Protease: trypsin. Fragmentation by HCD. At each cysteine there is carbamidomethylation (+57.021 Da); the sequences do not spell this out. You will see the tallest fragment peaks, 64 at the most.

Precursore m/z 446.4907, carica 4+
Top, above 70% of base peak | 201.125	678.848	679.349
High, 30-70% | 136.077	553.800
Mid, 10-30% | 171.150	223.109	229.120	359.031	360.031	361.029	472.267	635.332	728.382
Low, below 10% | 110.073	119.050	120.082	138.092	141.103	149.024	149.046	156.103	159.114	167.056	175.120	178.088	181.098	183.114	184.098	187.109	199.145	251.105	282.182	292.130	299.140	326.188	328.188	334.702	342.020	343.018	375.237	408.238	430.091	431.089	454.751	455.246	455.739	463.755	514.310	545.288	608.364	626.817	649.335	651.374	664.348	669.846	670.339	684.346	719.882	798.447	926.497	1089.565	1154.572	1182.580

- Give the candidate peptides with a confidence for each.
  DLVVSYYQFHRSLR (0.99)

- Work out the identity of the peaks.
  m/z 679.35: y10^2 M+1
m/z 678.85: y10^2
m/z 201.13: a2
m/z 553.80: y8^2
m/z 136.08: immonium Y
m/z 635.33: y9^2
m/z 171.15: internal VV-CO
m/z 229.12: b2
m/z 223.11: internal SY-CO
m/z 728.38: y11^2
m/z 472.27: y7^2
m/z 175.12: y1
m/z 670.34: y10-NH3^2
m/z 199.15: internal VV
m/z 408.24: y6^2
m/z 798.45: y6-NH3
m/z 669.85: y10-H2O^2
m/z 463.76: y7-NH3^2
m/z 545.29: y8-NH3^2
m/z 375.24: y3
m/z 651.37: y5-NH3
m/z 328.19: b3
m/z 159.11: internal VS-CO
m/z 251.11: internal SY
m/z 926.50: y7-NH3
m/z 292.13: internal YQ
m/z 187.11: internal VS
m/z 626.82: y9-NH3^2
m/z 1089.57: y8-NH3
m/z 514.31: y4-NH3
m/z 110.07: immonium H
m/z 120.08: immonium F
m/z 334.70: y5^2
m/z 326.19: y5-NH3^2

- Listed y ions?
  y1, y3, y5, y6, y7, y8, y9, y10 and y11.

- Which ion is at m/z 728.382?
  The peak at m/z 728.382 is the ion y11^2, which here means the last 11 residues (VSYYQFHRSLR), charge 2+.

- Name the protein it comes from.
  Sulfotransferase 4A1 (SULT4A1, Q9BR01), residues 137 to 150.